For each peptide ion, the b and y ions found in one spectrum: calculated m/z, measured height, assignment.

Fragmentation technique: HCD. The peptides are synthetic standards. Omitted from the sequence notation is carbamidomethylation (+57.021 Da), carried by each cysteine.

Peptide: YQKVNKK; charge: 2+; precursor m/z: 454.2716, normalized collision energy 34
147.1128 : 0.40 [y1+]; 275.2078 : 0.17 [y2+]; 292.1292 : 0.40 [b2+]; 372.7400 : 0.06 [y6++]; 389.2507 : 0.30 [y3+]; 420.2242 : 0.06 [b3+]; 488.3191 : 0.47 [y4+]; 519.2925 : 0.17 [b4+]; 616.4141 : 1.00 [y5+]; 633.3355 : 0.04 [b5+];
744.4727 : 0.17 [y6+]; 761.4304 : 0.04 [b6+]

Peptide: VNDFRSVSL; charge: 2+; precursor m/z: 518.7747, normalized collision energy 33
132.1019 : 0.31 [y1+]; 214.1186 : 0.20 [b2+]; 219.1339 : 0.53 [y2+]; 329.1456 : 0.06 [b3+]; 360.1772 : 0.02 [b6++]; 561.3355 : 0.13 [y5+]; 632.3151 : 0.05 [b5+]; 708.4039 : 0.71 [y6+]; 719.3471 : 0.25 [b6+]; 818.4155 : 0.23 [b7+];
823.4308 : 0.98 [y7+]; 905.4476 : 0.16 [b8+]; 937.4738 : 1.00 [y8+]

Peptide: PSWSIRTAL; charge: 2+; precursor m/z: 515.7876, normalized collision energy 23
132.1019 : 0.42 [y1+]; 185.0921 : 0.55 [b2+]; 203.1390 : 0.14 [y2+]; 364.1979 : 0.04 [b6++]; 371.1714 : 0.10 [b3+]; 414.7218 : 0.20 [b7++]; 423.7452 : 0.11 [y7++]; 450.2403 : 0.83 [b8++]; 458.2034 : 0.09 [b4+]; 460.2878 : 0.12 [y4+];
467.2613 : 0.02 [y8++]; 573.3719 : 0.19 [y5+]; 660.4039 : 0.59 [y6+]; 727.3886 : 0.06 [b6+]; 828.4363 : 0.23 [b7+]; 846.4832 : 1.00 [y7+]; 899.4734 : 0.21 [b8+]; 933.5153 : 0.76 [y8+]

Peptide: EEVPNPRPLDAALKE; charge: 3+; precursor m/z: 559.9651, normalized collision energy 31
148.0604 : 0.09 [y1+]; 259.0925 : 0.37 [b2+]; 276.1554 : 0.20 [y2+]; 358.1609 : 0.04 [b3+]; 389.2395 : 0.04 [y3+]; 428.7424 : 0.01 [y8++]; 460.2766 : 0.01 [y4+]; 531.3137 : 0.06 [y5+]; 555.3193 : 0.41 [y10++]; 612.3408 : 0.13 [y11++];
646.3406 : 0.02 [y6+]; 660.8671 : 1.00 [y12++]; 710.4014 : 0.12 [y13++]; 774.9227 : 0.02 [y14++]; 856.4775 : 0.03 [y8+]; 1109.6313 : 0.01 [y10+]

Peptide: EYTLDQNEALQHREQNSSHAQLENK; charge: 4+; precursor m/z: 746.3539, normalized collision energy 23
261.1557 : 0.15 [y2+]; 293.1132 : 0.19 [b2+]; 394.1609 : 0.11 [b3+]; 602.6261 : 0.07 [y15+++]; 640.3208 : 0.07 [y16+++]; 663.9998 : 0.11 [y17+++]; 702.3781 : 0.04 [y6+]; 707.0140 : 0.07 [y18+++]; 745.0283 : 0.26 [y19+++]; 787.7145 : 0.30 [y20+++];
826.0568 : 1.00 [y21+++]; 827.3777 : 0.07 [b21+++]; 839.4062 : 0.04 [y14++]; 863.7515 : 0.52 [y22+++]; 864.4028 : 0.59 [b14++]; 865.0724 : 0.07 [b22+++]; 897.4341 : 0.93 [y23+++]; 908.0865 : 0.04 [b23+++]

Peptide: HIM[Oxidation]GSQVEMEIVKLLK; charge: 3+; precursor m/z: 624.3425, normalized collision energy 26
147.1128 : 0.41 [y1+]; 251.1503 : 0.36 [b2+]; 260.1969 : 0.14 [y2+]; 335.6525 : 0.13 [b6++]; 357.2678 : 0.04 [y6++]; 373.2809 : 0.12 [y3+]; 385.1867 : 0.38 [b7++]; 449.7080 : 0.36 [b8++]; 487.3094 : 0.31 [y8++]; 501.3759 : 0.25 [y4+];
515.2283 : 0.05 [b9++]; 542.2391 : 0.06 [b5+]; 551.8307 : 0.17 [y9++]; 579.7495 : 0.06 [b10++]; 600.4443 : 0.50 [y5+]; 601.3649 : 0.19 [y10++]; 636.2916 : 0.05 [b11++]; 670.2977 : 1.00 [b6+]; 713.5284 : 0.54 [y6+]; 737.4209 : 0.16 [y13++];
769.3661 : 0.57 [b7+]; 806.4153 : 0.34 [b14++]; 810.9386 : 0.49 [y14++]; 842.5710 : 0.72 [y7+]; 862.9573 : 0.21 [b15++]; 867.4807 : 0.22 [y15++]; 898.4088 : 0.90 [b8+]; 973.6115 : 0.82 [y8+]; 1102.6541 : 0.44 [y9+]; 1158.4918 : 0.24 [b10+];
1201.7224 : 0.04 [y10+]; 1271.5759 : 0.05 [b11+]

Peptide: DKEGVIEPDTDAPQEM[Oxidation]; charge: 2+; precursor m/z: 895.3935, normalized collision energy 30
166.0532 : 0.15 [y1+]; 244.1292 : 0.03 [b2+]; 295.0958 : 0.21 [y2+]; 373.1718 : 0.07 [b3+]; 423.1544 : 0.06 [y3+]; 520.2072 : 1.00 [y4+]; 529.2617 : 0.12 [b5+]; 591.2443 : 0.11 [y5+]; 642.3457 : 0.13 [b6+]; 771.3883 : 0.28 [b7+];
983.4680 : 0.04 [b9+]; 1019.3986 : 0.21 [y9+]; 1199.5426 : 0.08 [b11+]; 1270.5797 : 0.21 [b12+]; 1495.6910 : 0.04 [b14+]

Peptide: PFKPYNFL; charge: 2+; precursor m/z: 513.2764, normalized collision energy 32
132.1019 : 0.72 [y1+]; 245.1284 : 0.84 [b2+]; 279.1703 : 0.77 [y2+]; 373.2234 : 0.48 [b3+]; 447.7291 : 0.28 [b7++]; 653.3293 : 1.00 [y5+]; 747.3824 : 0.64 [b6+]; 781.4243 : 0.76 [y6+]; 894.4509 : 0.28 [b7+]; 928.4927 : 0.66 [y7+]